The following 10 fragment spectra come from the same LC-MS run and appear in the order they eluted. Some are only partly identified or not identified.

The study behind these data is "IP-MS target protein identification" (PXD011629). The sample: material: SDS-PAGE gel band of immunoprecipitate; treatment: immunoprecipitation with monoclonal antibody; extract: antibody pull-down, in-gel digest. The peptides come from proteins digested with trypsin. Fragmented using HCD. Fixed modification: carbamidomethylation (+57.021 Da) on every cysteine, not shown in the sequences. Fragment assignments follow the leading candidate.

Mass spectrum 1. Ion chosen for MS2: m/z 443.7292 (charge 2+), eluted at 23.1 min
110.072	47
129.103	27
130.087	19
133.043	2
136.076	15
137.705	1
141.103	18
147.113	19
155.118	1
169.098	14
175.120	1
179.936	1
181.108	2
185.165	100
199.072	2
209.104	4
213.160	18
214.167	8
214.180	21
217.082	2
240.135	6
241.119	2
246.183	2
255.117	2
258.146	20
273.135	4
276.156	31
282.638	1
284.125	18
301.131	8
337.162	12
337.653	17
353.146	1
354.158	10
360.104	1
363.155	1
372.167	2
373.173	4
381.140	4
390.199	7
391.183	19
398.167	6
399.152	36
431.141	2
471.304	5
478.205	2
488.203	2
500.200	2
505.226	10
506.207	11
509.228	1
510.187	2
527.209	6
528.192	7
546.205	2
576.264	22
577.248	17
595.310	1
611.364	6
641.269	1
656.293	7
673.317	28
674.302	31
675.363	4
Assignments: {"y1-H2O": 129.103, "y1-NH3": 130.087, "internal PA-CO": 141.103, "y1": 147.113, "internal PA": 169.098, "a2": 185.165, "b2": 213.160, "y2-H2O": 258.146, "y2": 276.156, "internal PAD": 284.125, "y6++": 337.653, "internal DN[+0.9840]E": 360.104, "y3-H2O": 373.173, "y3": 391.183, "internal PADN[+0.9840]": 399.152, "internal ADN[+0.9840]E": 431.141, "y4-H2O": 488.203, "y4": 506.207, "internal PADN[+0.9840]E": 528.192, "y5": 577.248, "y6-H2O": 656.293, "y6": 674.302}
Top hit: LVPADN[+0.9840]EK
How sure: high
Calculated mass: 885.4444 Da | Bond coverage: 6 of 7 | Protein match: Dihydrolipoyllysine-residue acetyltransferase component of pyruvate dehydrogenase complex, mitochondrial (DLAT, P10515) | Stretches of unproven order: L1-V2

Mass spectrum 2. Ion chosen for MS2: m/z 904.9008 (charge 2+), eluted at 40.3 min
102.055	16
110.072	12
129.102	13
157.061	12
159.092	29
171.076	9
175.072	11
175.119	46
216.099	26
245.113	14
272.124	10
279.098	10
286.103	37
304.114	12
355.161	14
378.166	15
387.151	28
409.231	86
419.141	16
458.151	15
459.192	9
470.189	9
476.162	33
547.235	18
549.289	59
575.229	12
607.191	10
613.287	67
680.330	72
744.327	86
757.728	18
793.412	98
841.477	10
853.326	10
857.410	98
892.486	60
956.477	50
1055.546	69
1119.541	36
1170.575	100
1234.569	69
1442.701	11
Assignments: {"E immonium": 102.055, "H immonium": 110.072, "b2-H2O": 157.061, "b2": 175.072, "y1": 175.119, "internal N[+0.9840]GV": 272.124, "internal DY": 279.098, "b3-H2O": 286.103, "b3": 304.114, "internal VDY": 378.166, "internal N[+0.9840]GVD": 387.151, "y3": 409.231, "b4": 419.141, "b5-H2O": 458.151, "b5": 476.162, "a6": 547.235, "y5-CH4SO": 549.289, "b6": 575.229, "y5": 613.287, "y6-CH4SO": 680.330, "y6": 744.327, "y7-CH4SO": 793.412, "b8": 853.326, "y7": 857.410, "y8-CH4SO": 892.486, "y8": 956.477, "y9-CH4SO": 1055.546, "y9": 1119.541, "y10-CH4SO": 1170.575, "y10": 1234.569}
Top hit: SSEN[+0.9840]GVDYVIMGM[+15.9949]PHR
How sure: very high
Calculated mass: 1807.7869 Da | Bond coverage: 12 of 15 | Protein match: 2-oxoglutarate dehydrogenase complex component E1 (OGDH, Q02218) | Stretches of unproven order: G12-M13, P14-H15

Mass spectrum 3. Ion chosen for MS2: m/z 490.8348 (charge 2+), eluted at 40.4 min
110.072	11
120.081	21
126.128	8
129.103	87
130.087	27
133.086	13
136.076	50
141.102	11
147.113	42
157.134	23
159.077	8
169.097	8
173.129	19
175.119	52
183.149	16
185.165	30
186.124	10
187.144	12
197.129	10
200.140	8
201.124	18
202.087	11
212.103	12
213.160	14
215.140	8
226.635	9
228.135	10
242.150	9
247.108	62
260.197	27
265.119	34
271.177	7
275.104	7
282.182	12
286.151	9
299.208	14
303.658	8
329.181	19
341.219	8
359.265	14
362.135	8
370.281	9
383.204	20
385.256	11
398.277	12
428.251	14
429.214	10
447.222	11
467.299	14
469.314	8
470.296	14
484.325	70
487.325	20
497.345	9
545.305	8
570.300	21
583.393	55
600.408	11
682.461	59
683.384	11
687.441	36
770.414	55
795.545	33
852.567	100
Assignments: {"b2-NH3": 169.097, "y1": 175.119, "b2": 186.124, "y2-NH3": 271.177, "b3-NH3": 282.182, "b3": 299.208, "a4": 370.281, "b4": 398.277, "y4-NH3": 467.299, "y4": 484.325, "b5": 497.345, "y5": 583.393, "y6": 682.461, "y7": 795.545, "y8": 852.567}
Top hit: KGLVVPVIR
How sure: very high
Calculated mass: 979.6542 Da | Bond coverage: 6 of 8 | Specificity: one end was not made by the enzyme | Stretches of unproven order: P6-I8

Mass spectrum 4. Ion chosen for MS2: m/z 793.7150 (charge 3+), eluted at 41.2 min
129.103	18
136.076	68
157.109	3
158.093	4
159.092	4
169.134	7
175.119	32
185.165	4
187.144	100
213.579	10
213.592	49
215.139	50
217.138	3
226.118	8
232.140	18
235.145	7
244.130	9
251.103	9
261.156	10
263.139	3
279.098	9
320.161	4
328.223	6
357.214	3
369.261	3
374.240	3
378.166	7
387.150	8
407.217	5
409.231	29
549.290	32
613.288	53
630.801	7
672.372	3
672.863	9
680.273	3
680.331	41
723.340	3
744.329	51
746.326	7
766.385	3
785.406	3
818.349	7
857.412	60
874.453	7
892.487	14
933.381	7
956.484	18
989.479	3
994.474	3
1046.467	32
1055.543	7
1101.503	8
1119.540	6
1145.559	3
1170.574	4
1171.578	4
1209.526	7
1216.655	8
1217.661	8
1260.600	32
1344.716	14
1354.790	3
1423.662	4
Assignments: {"Y immonium": 136.076, "y1-H2O": 157.109, "y1-NH3": 158.093, "y1": 175.119, "a2": 187.144, "b2": 215.139, "internal YV-CO": 235.145, "internal DK": 244.130, "internal DY-CO": 251.103, "internal YV": 263.139, "internal DY": 279.098, "b3": 328.223, "internal IDK": 357.214, "internal VDY": 378.166, "internal N[+0.9840]GVD": 387.150, "y3": 409.231, "y5-CH4SO": 549.290, "y5": 613.288, "b12++": 630.801, "y6-CH4SO": 680.331, "y6": 744.329, "y7": 857.412, "b8": 874.453, "y8-CH4SO": 892.487, "y8": 956.484, "b9": 989.479, "y9-CH4SO": 1055.543, "y9": 1119.540, "b11": 1145.559, "y10-CH4SO": 1170.574, "y10-CH4SO M+1": 1171.578, "b12": 1260.600, "b13": 1423.662}
Top hit: TIIDKSSEN[+0.9840]GVDYVIMGM[+15.9949]PHR
How sure: very high
Calculated mass: 2378.1246 Da | Bond coverage: 12 of 20 | Protein match: 2-oxoglutarate dehydrogenase complex component E1 (OGDH, Q02218) | Stretches of unproven order: T1-I2, D4-E8, G10-V11, G17-M18, P19-H20

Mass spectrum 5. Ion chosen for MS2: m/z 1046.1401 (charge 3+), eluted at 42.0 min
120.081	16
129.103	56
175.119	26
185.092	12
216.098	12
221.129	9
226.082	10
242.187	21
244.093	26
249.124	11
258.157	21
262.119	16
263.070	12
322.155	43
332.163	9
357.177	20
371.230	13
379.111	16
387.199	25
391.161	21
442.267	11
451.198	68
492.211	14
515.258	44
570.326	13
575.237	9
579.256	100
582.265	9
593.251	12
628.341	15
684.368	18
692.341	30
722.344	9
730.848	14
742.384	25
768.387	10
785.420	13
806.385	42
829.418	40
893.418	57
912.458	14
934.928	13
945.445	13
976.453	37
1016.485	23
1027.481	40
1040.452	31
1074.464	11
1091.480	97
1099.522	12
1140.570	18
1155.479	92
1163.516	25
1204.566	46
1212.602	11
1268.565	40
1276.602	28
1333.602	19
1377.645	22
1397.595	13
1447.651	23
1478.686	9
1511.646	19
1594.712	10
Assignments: {"F immonium": 120.081, "y1": 175.119, "b2": 242.187, "internal AM[+15.9949]L": 332.163, "internal NEI": 357.177, "b3": 371.230, "internal CAM[+15.9949]": 379.111, "internal FNE": 391.161, "b4": 442.267, "internal TFNE": 492.211, "b5": 570.326, "b10++": 582.265, "b6": 684.368, "b13-H2O++": 730.848, "b7-NH3": 768.387, "b7": 785.420, "b16++": 934.928, "b8": 945.445, "b9": 1016.485, "y8": 1040.452, "b10-CH4SO": 1099.522, "y9": 1155.479, "b10": 1163.516, "b11-CH4SO": 1212.602, "y10": 1268.565, "b11": 1276.602, "b12": 1377.645, "y11": 1397.595, "b13": 1478.686, "y12": 1511.646}
Top hit: LKEAQNTCAM[+15.9949]LTTFNEIDM[+31.9898]SNIQEMR
How sure: low
Close rivals: LKEAQNTCAM[+15.9949]LTTFNEIDMSNIQEM[+31.9898]R (very low)
Positional isomers that this scan does not fully resolve.
Protein match: Dihydrolipoyllysine-residue succinyltransferase component of 2-oxoglutarate dehydrogenase complex, mitochondrial (DLST, P36957)

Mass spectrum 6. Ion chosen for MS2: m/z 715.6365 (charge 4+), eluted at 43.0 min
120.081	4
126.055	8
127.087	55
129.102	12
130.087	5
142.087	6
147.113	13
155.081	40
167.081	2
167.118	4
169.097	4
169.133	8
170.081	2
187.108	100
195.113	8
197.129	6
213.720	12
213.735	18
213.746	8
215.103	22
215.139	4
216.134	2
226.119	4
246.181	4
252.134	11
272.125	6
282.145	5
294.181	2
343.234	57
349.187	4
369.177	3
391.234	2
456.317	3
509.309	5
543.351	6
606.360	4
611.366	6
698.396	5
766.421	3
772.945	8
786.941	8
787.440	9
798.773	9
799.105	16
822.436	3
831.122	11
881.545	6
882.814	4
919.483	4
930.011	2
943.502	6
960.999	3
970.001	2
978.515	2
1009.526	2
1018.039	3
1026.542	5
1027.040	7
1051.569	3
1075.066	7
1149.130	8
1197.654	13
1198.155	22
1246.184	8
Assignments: {"internal GP-CO": 127.087, "y1-H2O": 129.102, "y1-NH3": 130.087, "y1": 147.113, "internal GP": 155.081, "internal PP-CO": 167.118, "internal PV-CO": 169.133, "a2": 187.108, "internal PP": 195.113, "internal PV": 197.129, "b2": 215.103, "internal SK": 216.134, "internal PQ": 226.119, "y2": 246.181, "internal GPP": 252.134, "b3": 272.125, "internal PPV": 294.181, "y3": 343.234, "internal GPPP": 349.187, "b4": 369.177, "internal PPPV": 391.234, "y4": 456.317, "internal PPVSK": 509.309, "y5": 543.351, "internal PPPVSK": 606.360, "y21+++": 766.421, "y14++": 786.941, "y14++ M+1": 787.440, "y22+++": 798.773, "y22+++ M+1": 799.105, "y23+++": 831.122, "y8": 881.545, "y17++": 943.502, "y21++": 1149.130, "y22++": 1197.654, "y22++ M+1": 1198.155, "y23++": 1246.184}
Top hit: DVGPPPPVSKPSEPRPS[+27.9949]PEPQISIPVK
How sure: low
Close rivals: DVGPPPPVSKPS[+27.9949]EPRPSPEPQISIPVK (very low)
Positional isomers that this scan does not fully resolve.

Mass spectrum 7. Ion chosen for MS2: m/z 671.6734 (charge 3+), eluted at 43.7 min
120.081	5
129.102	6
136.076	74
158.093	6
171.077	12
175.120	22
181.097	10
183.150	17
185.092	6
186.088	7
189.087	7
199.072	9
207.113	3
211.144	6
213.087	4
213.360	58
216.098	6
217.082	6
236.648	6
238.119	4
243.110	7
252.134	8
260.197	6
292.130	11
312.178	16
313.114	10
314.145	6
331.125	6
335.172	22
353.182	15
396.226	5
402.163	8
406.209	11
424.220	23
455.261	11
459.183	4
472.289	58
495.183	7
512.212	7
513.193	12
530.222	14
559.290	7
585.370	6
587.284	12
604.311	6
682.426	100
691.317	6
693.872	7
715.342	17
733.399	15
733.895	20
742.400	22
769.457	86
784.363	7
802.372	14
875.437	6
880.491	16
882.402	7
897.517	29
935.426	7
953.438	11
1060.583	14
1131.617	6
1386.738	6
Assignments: {"Y immonium": 136.076, "y1-NH3": 158.093, "y1": 175.120, "internal PL-CO": 183.150, "internal SP": 185.092, "internal NA": 186.088, "a2": 189.087, "b2-H2O": 199.072, "internal PL": 211.144, "internal TN": 216.098, "b2": 217.082, "y4++": 236.648, "internal NAG": 243.110, "internal PPG": 252.134, "internal YQ": 292.130, "b3-H2O": 313.114, "internal NAGA": 314.145, "b3": 331.125, "internal PPGT": 353.182, "b4": 402.163, "internal PPGTA": 424.220, "y4-NH3": 455.261, "b5": 459.183, "y4": 472.289, "b6-H2O": 512.212, "b6-NH3": 513.193, "b6": 530.222, "y5": 585.370, "internal PPGTAY": 587.284, "y6": 682.426, "y13++": 693.872, "y14-H2O++": 733.399, "y14-H2O++ M+1": 733.895, "y14++": 742.400, "y7": 769.457, "y8-NH3": 880.491, "b10": 882.402, "y8": 897.517, "b11-H2O": 935.426, "b11": 953.438, "y9": 1060.583, "y10": 1131.617, "y13": 1386.738}
Top hit: N[+0.9840]TNAGAPPGTAYQSPLPLSR
How sure: low
Close rivals: NTN[+0.9840]AGAPPGTAYQSPLPLSR (low)
Positional isomers that this scan does not fully resolve.
Protein match: 2-oxoglutarate dehydrogenase complex component E1 (OGDH, Q02218)

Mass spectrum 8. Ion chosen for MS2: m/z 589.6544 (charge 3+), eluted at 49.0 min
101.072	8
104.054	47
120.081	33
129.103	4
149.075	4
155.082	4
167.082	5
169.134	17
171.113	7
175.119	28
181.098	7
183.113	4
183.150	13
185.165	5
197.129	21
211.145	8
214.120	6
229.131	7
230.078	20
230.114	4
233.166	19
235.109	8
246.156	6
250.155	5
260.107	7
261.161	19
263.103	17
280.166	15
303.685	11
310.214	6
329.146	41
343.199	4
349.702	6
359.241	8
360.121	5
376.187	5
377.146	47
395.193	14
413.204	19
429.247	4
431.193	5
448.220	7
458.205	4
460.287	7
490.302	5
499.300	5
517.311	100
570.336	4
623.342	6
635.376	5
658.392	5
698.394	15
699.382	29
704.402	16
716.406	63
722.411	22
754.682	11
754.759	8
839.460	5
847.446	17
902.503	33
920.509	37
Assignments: {"Q immonium": 101.072, "M immonium": 104.054, "a2": 169.134, "y1": 175.119, "internal PL-CO": 183.150, "b2": 197.129, "internal PL": 211.145, "y2-NH3": 229.131, "internal AGT": 230.114, "y2": 246.156, "y5-H2O++": 250.155, "internal MQ": 260.107, "b3": 310.214, "internal AGTI": 343.199, "y7-H2O++": 349.702, "y3": 359.241, "internal PS[+27.9949]LS": 413.204, "internal PTMQ": 458.205, "y4": 460.287, "y5-H2O": 499.300, "y5": 517.311, "y6-H2O": 570.336, "y12++": 623.342, "b6": 635.376, "y7-H2O": 698.394, "y7-NH3": 699.382, "b7-H2O": 704.402, "y7": 716.406, "b7": 722.411, "y8": 847.446, "b9-H2O": 902.503, "b9": 920.509}
Top hit: VPLPS[+27.9949]LSPTMQAGTIAR
How sure: moderate
Close rivals: VPLPSLS[+27.9949]PTMQAGTIAR (very low)
Positional isomers that this scan does not fully resolve.
Protein match: Dihydrolipoyllysine-residue acetyltransferase component of pyruvate dehydrogenase complex, mitochondrial (DLAT, P10515)

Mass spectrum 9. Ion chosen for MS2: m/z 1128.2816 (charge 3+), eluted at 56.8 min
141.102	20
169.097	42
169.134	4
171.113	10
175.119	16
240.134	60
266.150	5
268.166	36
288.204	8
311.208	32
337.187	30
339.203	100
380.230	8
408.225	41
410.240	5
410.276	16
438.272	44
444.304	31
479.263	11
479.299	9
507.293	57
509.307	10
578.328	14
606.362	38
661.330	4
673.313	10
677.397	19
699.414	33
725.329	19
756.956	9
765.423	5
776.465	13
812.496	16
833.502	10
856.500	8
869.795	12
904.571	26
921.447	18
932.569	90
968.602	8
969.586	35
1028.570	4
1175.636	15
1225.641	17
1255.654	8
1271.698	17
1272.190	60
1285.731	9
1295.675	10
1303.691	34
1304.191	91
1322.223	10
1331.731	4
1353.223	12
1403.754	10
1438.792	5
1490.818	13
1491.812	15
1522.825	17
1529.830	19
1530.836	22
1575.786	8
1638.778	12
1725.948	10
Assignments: {"b2": 171.113, "y1": 175.119, "internal APA": 240.134, "internal PAP": 266.150, "b3": 268.166, "a4": 311.208, "internal APAP": 337.187, "b4": 339.203, "y6++": 380.230, "internal PAPAA": 408.225, "internal PAAVV": 438.272, "y3": 444.304, "a6": 479.299, "b6": 507.293, "b7": 578.328, "b8": 677.397, "b9": 776.465, "y7": 856.500, "y8": 969.586, "y24++": 1255.654, "y25-CH4SO++": 1272.190, "y25-NH3++": 1295.675, "y25++": 1304.191, "y30-CH4SO++": 1490.818, "y30++": 1522.825}
Top hit: VAPAPAAVVPPTGPGM[+15.9949]APVPTGVFTDIPISN[+0.9840]IRR
How sure: moderate
Close rivals: VAPAPAAVVPPTGP[+15.9949]GMAPVPTGVFTDIPISN[+0.9840]IRR (very low)
Positional isomers that this scan does not fully resolve.

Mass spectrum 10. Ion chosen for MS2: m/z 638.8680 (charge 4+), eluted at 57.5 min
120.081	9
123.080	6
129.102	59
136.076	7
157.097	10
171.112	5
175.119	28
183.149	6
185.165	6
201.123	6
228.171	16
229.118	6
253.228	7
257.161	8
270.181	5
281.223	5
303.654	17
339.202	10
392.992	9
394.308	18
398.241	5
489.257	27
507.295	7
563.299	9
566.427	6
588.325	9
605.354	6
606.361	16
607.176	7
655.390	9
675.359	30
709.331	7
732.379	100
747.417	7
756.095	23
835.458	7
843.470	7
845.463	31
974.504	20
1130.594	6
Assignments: {"internal GV-CO": 129.102, "internal GV": 157.097, "internal IG": 171.112, "y1": 175.119, "internal VE-CO": 201.123, "b2": 228.171, "internal VE": 229.118, "internal VIG": 270.181, "y3": 489.257, "y4": 588.325, "b12++": 605.354, "y5": 675.359, "y6": 732.379, "y7": 845.463, "y8": 974.504, "y10": 1130.594}
Top hit: KVPEKMVVIGAGVIGVELGSVWQR picked at isotope +1
How sure: high
Calculated mass: 2550.4356 Da | Bond coverage: 10 of 23 | Protein match: Dihydrolipoyl dehydrogenase, mitochondrial (DLD, P09622) | Stretches of unproven order: K1-V2, P3-G12, V13-I14, G15-V16, W22-Q23